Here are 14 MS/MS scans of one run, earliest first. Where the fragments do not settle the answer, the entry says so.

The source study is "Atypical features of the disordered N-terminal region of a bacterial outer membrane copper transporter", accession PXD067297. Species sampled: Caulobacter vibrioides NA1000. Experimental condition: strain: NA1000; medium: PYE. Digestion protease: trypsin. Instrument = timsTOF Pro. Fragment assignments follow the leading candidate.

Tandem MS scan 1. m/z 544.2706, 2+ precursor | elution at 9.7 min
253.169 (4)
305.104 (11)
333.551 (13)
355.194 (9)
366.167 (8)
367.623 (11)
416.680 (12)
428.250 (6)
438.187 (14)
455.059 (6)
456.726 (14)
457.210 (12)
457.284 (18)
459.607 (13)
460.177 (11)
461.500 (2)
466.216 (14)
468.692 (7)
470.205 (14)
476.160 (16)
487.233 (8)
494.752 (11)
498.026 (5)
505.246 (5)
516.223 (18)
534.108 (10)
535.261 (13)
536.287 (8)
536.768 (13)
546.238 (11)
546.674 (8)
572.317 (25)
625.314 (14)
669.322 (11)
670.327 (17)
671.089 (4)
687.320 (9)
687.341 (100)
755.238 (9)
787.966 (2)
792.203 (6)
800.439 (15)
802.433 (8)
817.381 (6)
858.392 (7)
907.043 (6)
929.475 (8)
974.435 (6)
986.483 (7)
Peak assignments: 457.28 = y(4), 572.32 = y(5) +D, 687.34 = y(6) +N[+0.9840], 800.44 = y(7) +I, 929.48 = y(8) +E, 986.48 = y(9) +G, 516.22 = b(5), 669.32 = y(6)-H2O, 670.33 = y(6)-NH3, 456.73 = y(8)-NH3++, 535.26 = prec-H2O++
Peptide call: TGEIN[+0.9840]DGRPK
Estimated confidence: 99%
Alternative assignments: n/a

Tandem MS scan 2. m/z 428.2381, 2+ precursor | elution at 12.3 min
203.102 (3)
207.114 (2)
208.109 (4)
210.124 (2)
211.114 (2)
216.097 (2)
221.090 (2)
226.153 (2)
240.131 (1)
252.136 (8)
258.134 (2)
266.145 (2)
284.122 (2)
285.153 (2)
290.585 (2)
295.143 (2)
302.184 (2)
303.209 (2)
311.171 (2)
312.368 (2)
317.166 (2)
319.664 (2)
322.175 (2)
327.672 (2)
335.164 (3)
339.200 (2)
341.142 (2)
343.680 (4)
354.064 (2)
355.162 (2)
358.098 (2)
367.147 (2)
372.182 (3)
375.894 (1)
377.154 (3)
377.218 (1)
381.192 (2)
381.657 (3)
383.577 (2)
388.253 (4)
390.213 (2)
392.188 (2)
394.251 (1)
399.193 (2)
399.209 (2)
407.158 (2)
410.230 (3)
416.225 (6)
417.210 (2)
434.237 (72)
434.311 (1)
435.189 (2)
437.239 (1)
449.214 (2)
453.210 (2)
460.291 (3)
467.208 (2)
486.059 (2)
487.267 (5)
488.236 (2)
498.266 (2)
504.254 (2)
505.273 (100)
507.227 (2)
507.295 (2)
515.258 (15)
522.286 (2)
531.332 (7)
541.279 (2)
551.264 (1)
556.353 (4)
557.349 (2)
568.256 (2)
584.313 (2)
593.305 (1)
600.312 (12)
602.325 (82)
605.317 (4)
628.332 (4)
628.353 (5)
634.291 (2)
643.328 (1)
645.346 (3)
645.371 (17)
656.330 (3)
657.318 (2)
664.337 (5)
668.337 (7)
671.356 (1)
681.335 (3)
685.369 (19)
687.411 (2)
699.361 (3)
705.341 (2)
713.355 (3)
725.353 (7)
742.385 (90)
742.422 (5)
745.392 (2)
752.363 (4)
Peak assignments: 377.22 = y(3) +TTR, 434.24 = y(4) +G, 505.27 = y(5) +A, 602.33 = y(6) +P, 685.37 = y(7) +T[-18.0106], 742.39 = y(8) +G, 416.23 = y(4)-H2O, 417.21 = y(4)-NH3, 487.27 = y(5)-H2O, 584.31 = y(6)-H2O, 668.34 = y(7)-NH3, 725.35 = y(8)-NH3, 226.15 = a(3), 203.10 = internal TT, 252.14 = internal T[-18.0106]PA
Peptide call: LGT[-18.0106]PAGTTR
Estimated confidence: 90%
Alternative assignments: n/a

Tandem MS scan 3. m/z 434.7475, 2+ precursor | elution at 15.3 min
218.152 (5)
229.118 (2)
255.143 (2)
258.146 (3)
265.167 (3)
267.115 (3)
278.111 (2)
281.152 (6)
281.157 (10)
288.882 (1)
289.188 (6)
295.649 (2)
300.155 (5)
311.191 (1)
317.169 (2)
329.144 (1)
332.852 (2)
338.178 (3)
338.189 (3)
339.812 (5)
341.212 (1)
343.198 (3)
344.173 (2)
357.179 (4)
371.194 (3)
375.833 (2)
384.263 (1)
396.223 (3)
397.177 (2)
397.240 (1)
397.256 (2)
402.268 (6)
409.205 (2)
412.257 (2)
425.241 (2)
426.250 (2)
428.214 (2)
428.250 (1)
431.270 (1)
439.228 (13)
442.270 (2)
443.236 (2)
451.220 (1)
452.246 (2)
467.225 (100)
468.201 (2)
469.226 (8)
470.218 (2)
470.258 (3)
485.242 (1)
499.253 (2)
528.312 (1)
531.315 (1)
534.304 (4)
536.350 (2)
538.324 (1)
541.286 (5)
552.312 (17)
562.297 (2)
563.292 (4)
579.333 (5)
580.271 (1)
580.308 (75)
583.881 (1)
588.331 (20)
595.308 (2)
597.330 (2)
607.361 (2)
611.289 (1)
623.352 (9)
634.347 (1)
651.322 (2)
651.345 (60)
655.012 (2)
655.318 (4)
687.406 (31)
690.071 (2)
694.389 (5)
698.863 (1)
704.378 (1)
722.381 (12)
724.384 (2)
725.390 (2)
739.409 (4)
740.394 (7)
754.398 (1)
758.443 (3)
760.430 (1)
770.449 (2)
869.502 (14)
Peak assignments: nothing assigned
Peptide call: not identified

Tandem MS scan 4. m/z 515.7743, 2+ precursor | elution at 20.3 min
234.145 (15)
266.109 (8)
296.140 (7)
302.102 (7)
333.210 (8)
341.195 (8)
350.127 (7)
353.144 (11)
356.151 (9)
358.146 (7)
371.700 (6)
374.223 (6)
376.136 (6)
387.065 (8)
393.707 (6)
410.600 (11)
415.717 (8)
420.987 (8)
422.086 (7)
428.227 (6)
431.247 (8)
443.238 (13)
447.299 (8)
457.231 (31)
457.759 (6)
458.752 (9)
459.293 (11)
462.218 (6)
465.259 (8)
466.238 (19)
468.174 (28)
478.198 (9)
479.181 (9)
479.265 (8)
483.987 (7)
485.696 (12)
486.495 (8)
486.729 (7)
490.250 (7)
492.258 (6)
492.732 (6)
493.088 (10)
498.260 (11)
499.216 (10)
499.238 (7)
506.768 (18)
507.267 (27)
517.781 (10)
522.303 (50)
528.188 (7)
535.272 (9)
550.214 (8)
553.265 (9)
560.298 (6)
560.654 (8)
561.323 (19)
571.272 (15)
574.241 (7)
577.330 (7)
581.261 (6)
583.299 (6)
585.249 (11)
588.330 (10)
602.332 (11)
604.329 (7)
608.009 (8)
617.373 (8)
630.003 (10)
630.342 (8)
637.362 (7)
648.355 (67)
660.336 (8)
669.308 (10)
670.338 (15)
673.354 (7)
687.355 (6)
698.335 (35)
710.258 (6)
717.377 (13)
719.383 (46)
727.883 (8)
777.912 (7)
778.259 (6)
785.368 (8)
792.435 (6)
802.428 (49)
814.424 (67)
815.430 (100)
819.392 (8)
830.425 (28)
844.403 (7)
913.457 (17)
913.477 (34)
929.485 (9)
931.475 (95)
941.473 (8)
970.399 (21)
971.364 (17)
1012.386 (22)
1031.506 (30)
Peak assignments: 234.15 = y(2) +SK, 333.21 = y(3) +V, 561.32 = y(5) +DL, 648.36 = y(6) +S, 719.38 = y(7) +A, 802.43 = y(8) +T[-18.0106], 931.48 = y(9) +E, 466.24 = y(9)++, 585.25 = b(6), 698.34 = b(7) +L, 630.34 = y(6)-H2O, 913.46 = y(9)-H2O, 457.23 = y(9)-H2O++, 670.34 = a(7), 506.77 = prec-H2O++, 507.27 = prec-NH3++
Peptide call: VET[-18.0106]ASDLVSK
Estimated confidence: 90%
Alternative assignments: n/a

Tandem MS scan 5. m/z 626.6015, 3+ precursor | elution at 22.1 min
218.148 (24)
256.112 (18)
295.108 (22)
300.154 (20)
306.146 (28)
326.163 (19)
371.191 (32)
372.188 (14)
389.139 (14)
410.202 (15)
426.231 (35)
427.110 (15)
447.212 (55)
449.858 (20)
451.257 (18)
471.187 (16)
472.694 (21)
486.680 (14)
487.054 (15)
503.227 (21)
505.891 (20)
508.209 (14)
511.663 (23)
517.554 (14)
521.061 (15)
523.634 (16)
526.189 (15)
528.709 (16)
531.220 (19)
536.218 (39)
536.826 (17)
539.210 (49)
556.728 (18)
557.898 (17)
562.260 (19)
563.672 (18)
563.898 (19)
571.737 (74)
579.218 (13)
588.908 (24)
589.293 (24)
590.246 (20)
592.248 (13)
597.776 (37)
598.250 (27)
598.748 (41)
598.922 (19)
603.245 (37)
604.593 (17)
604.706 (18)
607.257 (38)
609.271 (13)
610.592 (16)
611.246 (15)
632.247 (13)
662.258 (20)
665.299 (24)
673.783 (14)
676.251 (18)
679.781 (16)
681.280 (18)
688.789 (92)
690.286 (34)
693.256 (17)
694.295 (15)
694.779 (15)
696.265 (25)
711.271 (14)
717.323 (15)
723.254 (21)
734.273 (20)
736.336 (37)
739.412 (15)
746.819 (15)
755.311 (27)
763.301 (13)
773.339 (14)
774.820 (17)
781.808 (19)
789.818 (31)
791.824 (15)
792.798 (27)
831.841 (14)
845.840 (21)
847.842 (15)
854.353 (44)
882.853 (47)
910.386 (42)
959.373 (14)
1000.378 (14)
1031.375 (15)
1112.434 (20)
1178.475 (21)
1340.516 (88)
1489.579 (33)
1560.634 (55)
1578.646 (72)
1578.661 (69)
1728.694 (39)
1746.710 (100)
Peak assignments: 218.15 = y(2) +AK, 447.21 = y(5) +GGD, 536.22 = y(11)++, 571.74 = y(12)++ +A, 607.26 = y(13)++ +A, 688.79 = y(14)++ +Y, 1578.65 = y(16) +AM, 789.82 = y(16)++, 854.35 = y(17)++ +E, 882.85 = y(18)++ +G, 588.91 = y(18)+++, 300.15 = b(3) +LGE, 371.19 = b(4) +A, 665.30 = b(6) +MY, 736.34 = b(7) +A, 372.19 = y(4)-H2O, 598.25 = y(13)-H2O++, 598.75 = y(13)-NH3++, 679.78 = y(14)-H2O++, 1489.58 = y(15)-H2O, 1560.63 = y(16)-H2O, 845.84 = y(17)-NH3++, 1746.71 = y(18)-H2O, 306.15 = internal YAA
Peptide call: LGEAMYAAQQGSAEGGDAK plus an aluminium ion in place of three protons (+23.958 Da), site not determined
Estimated confidence: 90%
Alternative assignments: n/a

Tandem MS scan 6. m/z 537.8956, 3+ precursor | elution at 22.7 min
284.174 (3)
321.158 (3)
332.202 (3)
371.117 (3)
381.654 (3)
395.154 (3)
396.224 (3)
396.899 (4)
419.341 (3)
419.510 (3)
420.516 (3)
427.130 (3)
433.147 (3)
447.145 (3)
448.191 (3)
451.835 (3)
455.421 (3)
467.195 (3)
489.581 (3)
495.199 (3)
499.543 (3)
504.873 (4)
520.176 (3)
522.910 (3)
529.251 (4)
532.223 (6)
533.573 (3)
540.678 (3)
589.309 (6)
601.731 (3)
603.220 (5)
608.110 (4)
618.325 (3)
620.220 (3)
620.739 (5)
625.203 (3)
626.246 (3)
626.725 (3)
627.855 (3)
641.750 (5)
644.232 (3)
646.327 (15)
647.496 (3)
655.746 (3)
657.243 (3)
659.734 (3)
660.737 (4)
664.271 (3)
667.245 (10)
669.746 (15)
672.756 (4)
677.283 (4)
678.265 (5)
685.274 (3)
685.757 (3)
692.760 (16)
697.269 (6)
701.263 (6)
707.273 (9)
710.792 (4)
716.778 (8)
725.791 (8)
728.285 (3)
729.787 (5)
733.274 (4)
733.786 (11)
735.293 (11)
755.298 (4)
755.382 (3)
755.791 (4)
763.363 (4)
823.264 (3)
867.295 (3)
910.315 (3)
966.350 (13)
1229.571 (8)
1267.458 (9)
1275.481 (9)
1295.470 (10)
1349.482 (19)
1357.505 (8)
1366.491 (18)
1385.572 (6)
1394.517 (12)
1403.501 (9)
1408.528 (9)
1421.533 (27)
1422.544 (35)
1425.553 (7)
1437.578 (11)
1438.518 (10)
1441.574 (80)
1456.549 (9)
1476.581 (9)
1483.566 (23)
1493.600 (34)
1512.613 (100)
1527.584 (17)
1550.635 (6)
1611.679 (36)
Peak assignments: 284.17 = y(2) +HK, 589.31 = y(5) +FSA, 646.33 = y(6) +G, 664.27 = y(11)++, 1441.57 = y(13) +GG, 1512.61 = y(14) +A, 504.87 = y(14)+++, 966.35 = b(9), 733.27 = b(14)++, 655.75 = y(11)-NH3++, 532.22 = prec-NH3+++, 1611.68 = prec
Peptide call: VAGGYYTTDGFSAHK plus a calcium ion in place of two protons (+37.947 Da), site not determined
Estimated confidence: 80%
Alternative assignments: n/a

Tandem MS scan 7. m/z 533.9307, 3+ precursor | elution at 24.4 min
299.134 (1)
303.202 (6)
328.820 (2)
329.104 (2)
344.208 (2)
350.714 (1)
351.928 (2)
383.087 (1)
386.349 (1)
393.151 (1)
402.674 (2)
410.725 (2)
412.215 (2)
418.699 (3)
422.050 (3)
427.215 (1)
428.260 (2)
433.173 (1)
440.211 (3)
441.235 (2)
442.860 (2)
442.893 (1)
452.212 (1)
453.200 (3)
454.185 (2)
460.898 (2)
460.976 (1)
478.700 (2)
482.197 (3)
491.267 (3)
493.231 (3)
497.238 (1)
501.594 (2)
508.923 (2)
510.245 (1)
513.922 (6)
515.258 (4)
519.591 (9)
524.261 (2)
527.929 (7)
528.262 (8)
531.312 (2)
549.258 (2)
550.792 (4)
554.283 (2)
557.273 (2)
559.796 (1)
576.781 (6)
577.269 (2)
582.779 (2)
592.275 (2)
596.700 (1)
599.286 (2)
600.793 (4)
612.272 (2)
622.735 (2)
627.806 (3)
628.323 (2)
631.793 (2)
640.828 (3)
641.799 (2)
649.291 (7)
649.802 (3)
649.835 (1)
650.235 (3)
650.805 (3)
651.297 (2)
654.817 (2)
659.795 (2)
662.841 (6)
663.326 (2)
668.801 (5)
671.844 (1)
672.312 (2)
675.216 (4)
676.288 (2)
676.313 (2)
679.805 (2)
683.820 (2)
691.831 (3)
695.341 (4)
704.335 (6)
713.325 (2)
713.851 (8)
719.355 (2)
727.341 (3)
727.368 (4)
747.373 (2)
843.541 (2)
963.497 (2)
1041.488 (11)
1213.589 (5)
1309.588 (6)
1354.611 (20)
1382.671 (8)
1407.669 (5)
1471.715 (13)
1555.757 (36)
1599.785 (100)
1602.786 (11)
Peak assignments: nothing assigned
Peptide call: no reliable match

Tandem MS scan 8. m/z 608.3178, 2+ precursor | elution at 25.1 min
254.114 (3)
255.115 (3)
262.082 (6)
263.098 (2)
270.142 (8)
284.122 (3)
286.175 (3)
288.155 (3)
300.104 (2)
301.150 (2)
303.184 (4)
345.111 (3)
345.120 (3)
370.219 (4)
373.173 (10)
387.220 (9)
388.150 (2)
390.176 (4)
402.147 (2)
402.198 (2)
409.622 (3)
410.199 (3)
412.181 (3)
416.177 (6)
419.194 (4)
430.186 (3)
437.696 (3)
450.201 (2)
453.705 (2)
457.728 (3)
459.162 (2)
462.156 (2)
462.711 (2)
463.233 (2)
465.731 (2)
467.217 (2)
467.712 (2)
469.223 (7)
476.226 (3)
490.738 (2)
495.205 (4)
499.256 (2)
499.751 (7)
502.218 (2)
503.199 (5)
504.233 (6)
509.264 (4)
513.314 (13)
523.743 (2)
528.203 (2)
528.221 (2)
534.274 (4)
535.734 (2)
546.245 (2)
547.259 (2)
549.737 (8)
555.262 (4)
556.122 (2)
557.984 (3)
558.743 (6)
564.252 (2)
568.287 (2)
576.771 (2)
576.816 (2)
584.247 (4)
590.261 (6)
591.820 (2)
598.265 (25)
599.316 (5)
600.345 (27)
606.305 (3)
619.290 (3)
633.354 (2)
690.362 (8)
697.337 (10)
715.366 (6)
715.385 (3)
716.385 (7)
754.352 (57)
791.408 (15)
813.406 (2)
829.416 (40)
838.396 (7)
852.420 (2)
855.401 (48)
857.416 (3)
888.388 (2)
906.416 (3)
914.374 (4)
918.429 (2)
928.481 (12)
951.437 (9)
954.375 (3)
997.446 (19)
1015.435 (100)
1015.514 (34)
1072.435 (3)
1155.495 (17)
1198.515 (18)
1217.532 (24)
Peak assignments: 513.31 = y(5), 600.35 = y(6) +S, 715.37 = y(7) +D, 829.42 = y(8) +N, 928.48 = y(9) +V, 1015.51 = y(10) +S, 288.16 = b(3) +TVS, 387.22 = b(4) +V, 499.26 = y(10)-H2O++, 499.75 = y(10)-NH3++, 270.14 = b(3)-H2O, 599.32 = prec-H2O++, 286.18 = internal VSV, 301.15 = internal SVN, 416.18 = internal SVND
Peptide call: TVSVNDSPLAGR
Estimated confidence: 99%
Alternative assignments: n/a

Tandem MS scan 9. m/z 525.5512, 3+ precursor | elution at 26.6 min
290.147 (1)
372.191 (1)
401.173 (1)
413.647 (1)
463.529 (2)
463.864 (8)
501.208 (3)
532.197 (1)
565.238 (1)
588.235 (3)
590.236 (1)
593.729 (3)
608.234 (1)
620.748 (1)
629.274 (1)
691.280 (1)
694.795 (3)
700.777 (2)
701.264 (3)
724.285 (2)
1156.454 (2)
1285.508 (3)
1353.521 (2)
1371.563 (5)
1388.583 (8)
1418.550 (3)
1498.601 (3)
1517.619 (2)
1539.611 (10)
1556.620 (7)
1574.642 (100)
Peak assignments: 290.15 = y(2) +DR, 588.24 = y(9)++, 1388.58 = y(11) +NV, 694.80 = y(11)++, 1517.62 = y(12) +E, 1156.45 = b(10), 1285.51 = b(11) +E, 1371.56 = y(11)-NH3, 1574.64 = prec
Peptide call: GENVINSQFEEDR, carrying a calcium ion in place of two protons (+37.947 Da) at an undetermined site
Estimated confidence: 40%
Alternative assignments: n/a

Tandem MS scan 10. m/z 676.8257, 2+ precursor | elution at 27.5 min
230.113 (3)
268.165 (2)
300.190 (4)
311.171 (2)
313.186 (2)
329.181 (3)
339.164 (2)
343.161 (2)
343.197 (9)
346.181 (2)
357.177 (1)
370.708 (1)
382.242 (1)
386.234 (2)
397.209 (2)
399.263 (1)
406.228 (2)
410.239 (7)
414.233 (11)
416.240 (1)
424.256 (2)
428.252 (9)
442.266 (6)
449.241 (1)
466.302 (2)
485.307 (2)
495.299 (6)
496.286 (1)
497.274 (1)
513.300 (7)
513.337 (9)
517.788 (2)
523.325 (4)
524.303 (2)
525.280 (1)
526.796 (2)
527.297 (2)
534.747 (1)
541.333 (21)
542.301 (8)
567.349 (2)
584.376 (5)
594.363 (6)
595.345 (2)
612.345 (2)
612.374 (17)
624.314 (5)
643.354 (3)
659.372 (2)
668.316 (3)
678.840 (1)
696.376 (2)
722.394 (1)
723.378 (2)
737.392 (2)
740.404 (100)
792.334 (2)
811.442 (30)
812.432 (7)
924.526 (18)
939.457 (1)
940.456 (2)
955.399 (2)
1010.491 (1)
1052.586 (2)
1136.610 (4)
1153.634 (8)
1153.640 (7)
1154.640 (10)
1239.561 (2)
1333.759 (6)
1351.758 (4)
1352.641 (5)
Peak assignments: 624.31 = y(6), 737.39 = y(7) +L, 939.46 = y(9) +N[+0.9840]S, 1010.49 = y(10) +A, 1239.56 = y(12) +ND, 343.16 = b(3) +LND, 668.32 = prec-NH3++, 1352.64 = prec
Peptide call: LNDAN[+0.9840]SLSAGFSR
Estimated confidence: 60%
Alternative assignments: n/a

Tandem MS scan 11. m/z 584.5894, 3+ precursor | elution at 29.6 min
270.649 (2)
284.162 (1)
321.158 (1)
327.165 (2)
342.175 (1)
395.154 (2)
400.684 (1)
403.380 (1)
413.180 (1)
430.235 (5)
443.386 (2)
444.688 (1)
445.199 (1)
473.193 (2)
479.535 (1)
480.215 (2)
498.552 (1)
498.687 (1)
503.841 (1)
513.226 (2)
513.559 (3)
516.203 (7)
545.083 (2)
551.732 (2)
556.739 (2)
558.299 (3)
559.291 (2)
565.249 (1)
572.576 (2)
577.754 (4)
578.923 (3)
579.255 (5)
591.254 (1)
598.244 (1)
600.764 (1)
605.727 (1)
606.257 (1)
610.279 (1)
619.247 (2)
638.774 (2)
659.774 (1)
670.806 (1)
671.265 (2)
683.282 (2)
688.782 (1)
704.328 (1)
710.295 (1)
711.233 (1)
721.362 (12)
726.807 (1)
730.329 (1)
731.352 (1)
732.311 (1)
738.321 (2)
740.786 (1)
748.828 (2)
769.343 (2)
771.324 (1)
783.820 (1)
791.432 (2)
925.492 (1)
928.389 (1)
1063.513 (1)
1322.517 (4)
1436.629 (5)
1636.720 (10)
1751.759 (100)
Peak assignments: 430.24 = y(4), 558.30 = y(5) +Q, 721.36 = y(6) +Y, 1436.63 = y(13), 769.34 = y(14)++ +T, 513.23 = y(14)+++, 1636.72 = y(15) +V, 1322.52 = b(12), 342.18 = y(3)-NH3, 270.65 = y(5)-H2O++, 577.75 = y(11)-H2O++, 659.77 = y(12)-NH3++, 710.30 = y(13)-NH3++, 704.33 = b(7)-H2O, 578.92 = prec-NH3+++, 1751.76 = prec, 579.26 = prec-NH3+++ iso1
Peptide call: DVTTYAAGVDYQASPR and a calcium ion in place of two protons (+37.947 Da), position not fixed by the fragments
Estimated confidence: 40%
Alternative assignments: n/a

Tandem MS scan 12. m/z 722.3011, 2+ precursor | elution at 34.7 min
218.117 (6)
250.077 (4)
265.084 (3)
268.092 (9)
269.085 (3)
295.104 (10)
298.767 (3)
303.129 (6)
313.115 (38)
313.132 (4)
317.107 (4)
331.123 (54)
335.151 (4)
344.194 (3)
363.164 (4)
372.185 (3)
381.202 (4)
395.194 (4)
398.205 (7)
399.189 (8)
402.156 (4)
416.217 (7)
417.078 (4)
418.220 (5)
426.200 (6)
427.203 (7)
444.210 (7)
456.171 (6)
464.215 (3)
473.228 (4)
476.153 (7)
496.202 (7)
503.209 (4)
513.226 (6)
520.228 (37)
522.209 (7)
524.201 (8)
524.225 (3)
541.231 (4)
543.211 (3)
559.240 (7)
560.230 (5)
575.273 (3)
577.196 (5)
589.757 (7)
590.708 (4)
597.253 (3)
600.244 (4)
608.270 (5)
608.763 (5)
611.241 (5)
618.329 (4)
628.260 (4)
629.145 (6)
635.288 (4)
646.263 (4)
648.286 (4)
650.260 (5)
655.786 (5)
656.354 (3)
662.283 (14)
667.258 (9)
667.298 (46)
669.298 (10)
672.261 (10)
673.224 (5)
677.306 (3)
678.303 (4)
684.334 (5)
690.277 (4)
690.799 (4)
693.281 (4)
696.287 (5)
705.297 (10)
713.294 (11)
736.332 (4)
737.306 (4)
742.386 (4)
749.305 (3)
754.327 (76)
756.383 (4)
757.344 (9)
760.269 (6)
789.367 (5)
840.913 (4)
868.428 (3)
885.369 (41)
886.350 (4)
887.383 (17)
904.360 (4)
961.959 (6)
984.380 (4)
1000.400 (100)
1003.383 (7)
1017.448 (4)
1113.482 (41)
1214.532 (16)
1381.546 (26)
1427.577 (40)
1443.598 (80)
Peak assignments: 335.15 = y(2) +C[+57.0215]R, 520.23 = y(4) +GQ, 667.30 = y(5) +F, 754.33 = y(6) +S, 885.37 = y(7) +M, 1000.40 = y(8) +D, 1113.48 = y(9) +L, 1214.53 = y(10) +T, 331.12 = b(3) +N[+0.9840]NT, 444.21 = b(4) +L, 559.24 = b(5) +D, 690.28 = b(6) +M, 503.21 = y(4)-NH3, 737.31 = y(6)-NH3, 655.79 = y(11)-H2O++, 313.12 = b(3)-H2O, 426.20 = b(4)-H2O, 541.23 = b(5)-H2O, 672.26 = b(6)-H2O, 303.13 = a(3), 416.22 = a(4), 662.28 = a(6), 713.29 = prec-H2O++, 1443.60 = prec
Peptide call: N[+0.9840]NTLDMSFGQC[+57.0215]R
Estimated confidence: 75%
Alternative assignments: NN[+0.9840]TLDMSFGQC[+57.0215]R, 25%
The site of the modification is ambiguous.

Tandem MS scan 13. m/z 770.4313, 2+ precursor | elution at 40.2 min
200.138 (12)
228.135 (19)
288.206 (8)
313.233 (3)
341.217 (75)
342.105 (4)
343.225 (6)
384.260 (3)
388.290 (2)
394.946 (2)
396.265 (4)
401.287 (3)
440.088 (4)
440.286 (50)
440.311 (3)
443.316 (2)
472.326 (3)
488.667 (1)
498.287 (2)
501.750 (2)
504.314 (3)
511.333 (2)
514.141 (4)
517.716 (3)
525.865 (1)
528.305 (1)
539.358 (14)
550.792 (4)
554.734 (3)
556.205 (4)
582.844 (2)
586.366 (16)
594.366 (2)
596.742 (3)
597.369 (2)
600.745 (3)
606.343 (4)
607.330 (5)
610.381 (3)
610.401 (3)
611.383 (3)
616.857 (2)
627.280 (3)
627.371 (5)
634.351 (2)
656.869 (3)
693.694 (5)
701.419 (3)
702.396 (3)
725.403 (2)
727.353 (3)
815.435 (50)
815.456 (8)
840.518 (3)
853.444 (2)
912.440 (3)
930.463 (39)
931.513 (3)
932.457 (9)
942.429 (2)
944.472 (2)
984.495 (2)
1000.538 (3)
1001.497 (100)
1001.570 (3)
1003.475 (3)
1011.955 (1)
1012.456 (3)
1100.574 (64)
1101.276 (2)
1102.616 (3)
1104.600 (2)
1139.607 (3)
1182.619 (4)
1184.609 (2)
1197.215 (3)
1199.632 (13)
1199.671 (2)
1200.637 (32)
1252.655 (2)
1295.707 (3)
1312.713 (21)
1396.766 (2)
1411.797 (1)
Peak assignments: 288.21 = y(2) +LR, 401.29 = y(3) +L, 472.33 = y(4) +A, 586.37 = y(5) +N, 815.44 = y(7) +ND, 930.46 = y(8) +D, 1001.50 = y(9) +A, 1100.57 = y(10) +V, 550.79 = y(10)++, 1199.63 = y(11) +V, 1312.71 = y(12) +L, 656.87 = y(12)++, 1411.80 = y(13) +V, 228.14 = b(2) +[+57.0215]-AV, 341.22 = b(3) +L, 440.29 = b(4) +V, 539.36 = b(5) +V, 610.40 = b(6) +A, 1252.66 = b(12), 384.26 = y(3)-NH3, 912.44 = y(8)-H2O, 1182.62 = y(11)-NH3, 1295.71 = y(12)-NH3, 200.14 = a(2)
Peptide call: [+57.0215]-AVLVVADNDNALLR
Estimated confidence: 90%
Alternative assignments: n/a

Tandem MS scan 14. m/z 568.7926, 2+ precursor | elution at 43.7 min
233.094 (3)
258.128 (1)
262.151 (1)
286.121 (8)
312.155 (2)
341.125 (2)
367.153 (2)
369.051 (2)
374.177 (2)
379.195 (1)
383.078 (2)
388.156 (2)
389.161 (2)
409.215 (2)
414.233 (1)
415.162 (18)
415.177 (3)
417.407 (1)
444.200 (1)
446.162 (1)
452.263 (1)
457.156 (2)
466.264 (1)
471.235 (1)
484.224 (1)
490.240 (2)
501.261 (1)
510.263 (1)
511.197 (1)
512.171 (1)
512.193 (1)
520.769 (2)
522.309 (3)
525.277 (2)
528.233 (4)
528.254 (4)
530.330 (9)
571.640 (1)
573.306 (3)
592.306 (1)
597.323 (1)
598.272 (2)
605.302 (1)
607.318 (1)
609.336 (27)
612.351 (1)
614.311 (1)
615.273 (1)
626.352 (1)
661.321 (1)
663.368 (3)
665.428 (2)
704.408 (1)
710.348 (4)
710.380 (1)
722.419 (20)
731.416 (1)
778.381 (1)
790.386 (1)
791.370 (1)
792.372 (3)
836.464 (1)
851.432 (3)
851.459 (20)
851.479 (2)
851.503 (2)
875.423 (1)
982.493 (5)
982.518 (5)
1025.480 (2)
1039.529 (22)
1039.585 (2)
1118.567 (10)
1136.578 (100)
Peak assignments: 262.15 = y(2) +SR, 409.22 = y(3) +F, 522.31 = y(4) +L, 609.34 = y(5) +S, 722.42 = y(6) +L, 851.46 = y(7) +E, 982.49 = y(8) +M, 1039.53 = y(9) +G, 286.12 = b(3) +PGM, 415.16 = b(4) +E, 528.25 = b(5) +L, 615.27 = b(6) +S, 875.42 = b(8) +LF, 592.31 = y(5)-NH3, 704.41 = y(6)-H2O, 710.35 = b(7)-H2O, 258.13 = a(3), 1136.58 = prec
Peptide call: PGMELSLFSR
Estimated confidence: 99%
Alternative assignments: n/a